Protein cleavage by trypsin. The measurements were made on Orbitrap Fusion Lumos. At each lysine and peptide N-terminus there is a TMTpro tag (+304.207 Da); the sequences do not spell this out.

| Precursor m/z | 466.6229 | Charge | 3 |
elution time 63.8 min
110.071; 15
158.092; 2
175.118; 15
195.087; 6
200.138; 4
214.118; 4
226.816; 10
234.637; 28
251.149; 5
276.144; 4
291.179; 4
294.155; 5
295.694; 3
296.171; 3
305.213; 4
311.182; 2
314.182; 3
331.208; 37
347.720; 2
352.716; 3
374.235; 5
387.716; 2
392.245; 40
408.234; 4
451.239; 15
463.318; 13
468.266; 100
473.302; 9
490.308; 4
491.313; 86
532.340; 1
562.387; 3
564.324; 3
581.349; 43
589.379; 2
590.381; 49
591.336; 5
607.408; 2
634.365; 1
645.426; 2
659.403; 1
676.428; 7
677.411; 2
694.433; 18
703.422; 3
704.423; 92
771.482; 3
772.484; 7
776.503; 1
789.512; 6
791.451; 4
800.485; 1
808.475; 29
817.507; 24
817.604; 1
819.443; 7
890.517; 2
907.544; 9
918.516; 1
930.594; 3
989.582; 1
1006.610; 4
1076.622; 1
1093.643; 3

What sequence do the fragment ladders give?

The precursor at m/z 466.6229, charge 3+, has a neutral mass of 1396.847 Da.

The y ions, taken from the C-terminus, build up from water plus a proton (19.018):
y1 175.118: +156.100 = R
y? 331.208: +156.090 = maybe R, or G + V; order not shown
y? 468.266: +137.058 = H
y? 581.349: +113.083 = L/I
y? 694.433: +113.084 = L/I
y? 808.475: +114.042 = N
y? 907.544: +99.069 = V
y? 1006.610: +99.066 = V
Between the last y ion and the whole peptide (MH+): 391.24 = S with the terminal +304.21

b fragments, read from the N-terminus, starting with one proton (1.007):
b1 392.245: +391.238 = S with the terminal +304.21
b2 491.313: +99.068 = V
b3 590.381: +99.068 = V
b4 704.423: +114.042 = N
b5 817.507: +113.084 = L/I
b6 930.594: +113.087 = L/I

Reading, N- to C-terminus: SVVNLLH{156.090}R (unresolved stretches are given as masses). Mass does not tell L from I, so L stands for either.

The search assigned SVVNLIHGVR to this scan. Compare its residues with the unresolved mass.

The gap of 156.090 is GV, calculated 156.090.
Its calculated mass is 1396.848 Da, and the precursor gives 1396.847.

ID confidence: confident, 99%
Interpreted peaks:
175.12: y1
331.21: y3
468.27: y4
234.64: y4 2+
581.35: y5
291.18: y5 2+
694.43: y6
347.72: y6 2+
808.48: y7
907.54: y8
1006.61: y9
392.25: b1
491.31: b2
590.38: b3
704.42: b4
817.51: b5
930.59: b6
158.09: y1-NH3
314.18: y3-NH3
451.24: y4-NH3
564.32: y5-NH3
677.41: y6-NH3
791.45: y7-NH3
890.52: y8-NH3
989.58: y9-NH3
473.30: b2-H2O
800.49: b5-NH3
463.32: a2
562.39: a3
676.43: a4
789.51: a5
195.09: internal HG
214.12: internal VN
251.15: internal IH
294.16: internal HGV
110.07: imm(H)
305.21: tag ion